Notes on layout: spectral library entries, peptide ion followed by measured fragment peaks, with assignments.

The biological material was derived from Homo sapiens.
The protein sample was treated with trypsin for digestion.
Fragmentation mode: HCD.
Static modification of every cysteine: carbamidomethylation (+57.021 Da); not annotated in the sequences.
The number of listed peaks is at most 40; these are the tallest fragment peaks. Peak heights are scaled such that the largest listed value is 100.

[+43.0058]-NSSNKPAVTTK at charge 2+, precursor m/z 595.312
84.081 24 Imm-K-NH3
91.058 10
110.072 11
115.051 7
129.102 41 y1-H2O
130.086 9 y1-NH3
147.113 39 y1
158.056 21 b1
167.056 8
202.082 8
239.095 26
240.096 7
245.089 10 b2
248.160 36 y2
285.010 24
286.009 7
287.006 6
299.061 33
301.061 7
349.208 39 y3
355.069 82
356.070 91
357.066 97
361.117 8
473.272 11 y9²⁺
473.759 7
516.791 29 y10²⁺
523.278 10
523.613 8
564.802 7
565.299 18
573.810 100
577.797 8
586.303 18 prec-H2O²⁺
586.800 64 prec-NH3²⁺
616.368 71 y6
744.462 11 y7
858.513 17 y8
945.537 11 y9
1032.575 6 y10
How sure: 99%

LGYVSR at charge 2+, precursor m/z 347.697
112.087 1 Imm-R-NH3
119.050 1
130.061 2
136.076 31 Imm-Y
143.118 7 a2
158.092 4 y1-NH3
171.113 9 b2
175.119 15 y1
187.108 2 internal VS
193.097 4 internal GY-CO
202.118 2
221.092 4 internal GY
227.113 1
235.144 8 internal YV-CO
245.124 11 y2-NH3
262.151 19 y2
263.139 2 internal YV
284.009 7
289.155 1
313.025 3
320.160 2 internal GYV
334.176 1 b3
343.208 2 y3-H2O
344.191 4 y3-NH3
361.219 27 y3
407.192 1 internal GYVS
506.273 2 y4-H2O
507.253 2 y4-NH3
524.282 45 y4
546.267 1
563.294 4 y5-H2O
564.282 3 y5-NH3
581.304 100 y5
How sure: 99%